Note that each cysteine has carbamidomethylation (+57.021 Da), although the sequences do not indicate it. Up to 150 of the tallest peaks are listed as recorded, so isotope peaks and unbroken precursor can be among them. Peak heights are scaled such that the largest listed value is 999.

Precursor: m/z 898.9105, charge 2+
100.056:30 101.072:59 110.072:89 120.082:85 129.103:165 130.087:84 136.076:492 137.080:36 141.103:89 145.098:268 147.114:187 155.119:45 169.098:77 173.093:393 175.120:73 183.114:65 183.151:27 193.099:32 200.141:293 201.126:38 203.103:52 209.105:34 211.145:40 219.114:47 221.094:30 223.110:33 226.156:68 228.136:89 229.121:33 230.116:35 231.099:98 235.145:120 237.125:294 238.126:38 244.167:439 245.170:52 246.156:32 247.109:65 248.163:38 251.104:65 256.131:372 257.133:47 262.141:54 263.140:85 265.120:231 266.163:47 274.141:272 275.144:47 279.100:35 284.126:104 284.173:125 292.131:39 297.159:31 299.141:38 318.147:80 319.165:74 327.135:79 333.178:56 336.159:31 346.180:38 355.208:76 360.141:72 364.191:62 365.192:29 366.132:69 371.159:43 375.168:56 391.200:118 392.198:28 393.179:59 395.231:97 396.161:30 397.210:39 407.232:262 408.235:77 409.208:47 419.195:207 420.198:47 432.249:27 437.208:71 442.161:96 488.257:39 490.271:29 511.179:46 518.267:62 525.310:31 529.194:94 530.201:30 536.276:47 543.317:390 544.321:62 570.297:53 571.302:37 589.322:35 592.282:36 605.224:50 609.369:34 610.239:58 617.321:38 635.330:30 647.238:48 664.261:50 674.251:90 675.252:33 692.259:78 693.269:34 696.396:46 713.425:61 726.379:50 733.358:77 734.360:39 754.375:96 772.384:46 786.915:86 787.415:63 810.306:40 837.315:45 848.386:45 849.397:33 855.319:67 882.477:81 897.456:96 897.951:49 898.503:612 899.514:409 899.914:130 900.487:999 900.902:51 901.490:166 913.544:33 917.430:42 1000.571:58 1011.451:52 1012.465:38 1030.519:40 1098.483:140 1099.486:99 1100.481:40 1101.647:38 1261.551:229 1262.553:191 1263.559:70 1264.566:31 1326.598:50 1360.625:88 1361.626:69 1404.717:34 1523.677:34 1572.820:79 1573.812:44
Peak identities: 136.076 is Y immonium, 244.167 is y2, 173.093 is b2, 256.131 is b3-18, 274.141 is b3, 145.098 is a2, 407.232 is y3, 1261.551 is y9, 419.195 is b4-18, 1262.553 is y9 iso1, 147.114 is y1, 129.103 is y1-18, 1098.483 is y8, 1099.486 is y8 iso1, 442.161 is int YDY, 529.194 is int YSYD, 1360.625 is y10, 130.087 is y1-17, 318.147 is int ATY-18, 408.235 is y3 iso1, 733.358 is y5, 437.208 is b4, 1263.559 is y9 iso2, 1361.626 is y10 iso1, 366.132 is int SYD, 226.156 is y2-18, 518.267 is b5-18, 364.191 is int TYV, 570.297 is y4, 245.170 is y2 iso1, 1011.451 is y7, 605.224 is int YDYY, 275.144 is b3 iso1, 257.133 is b3-18 iso1, 420.198 is b4-18 iso1, 536.276 is b5, 409.208 is a4, 848.386 is y6, 1100.481 is y8 iso2, 734.360 is y5 iso1, 346.180 is int TYV-18, 571.302 is y4 iso1, 137.080 is Y immonium iso1, 1523.677 is y11, 849.397 is y6 iso1, 1264.566 is y9 iso3, 336.159 is int ATY, 530.201 is int YSYD iso1, 365.192 is int TYV iso1
Shortlist:
#1 TATYVYSYDYYYPK: very strong, 99%
Mods: none
Calculated monoisotopic mass: 1795.7981 Da
Precursor error: +4.6 ppm
From protein: Transmembrane 9 superfamily member (EMP70, Q5AF62)
Organism: Candida albicans
Neutral mass: 1795.806 Da

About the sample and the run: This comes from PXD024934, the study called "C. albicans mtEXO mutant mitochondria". The sample derives from Candida albicans. Proteolysis: trypsin. Note that the data were acquired on LTQ Orbitrap Elite with HCD fragmentation.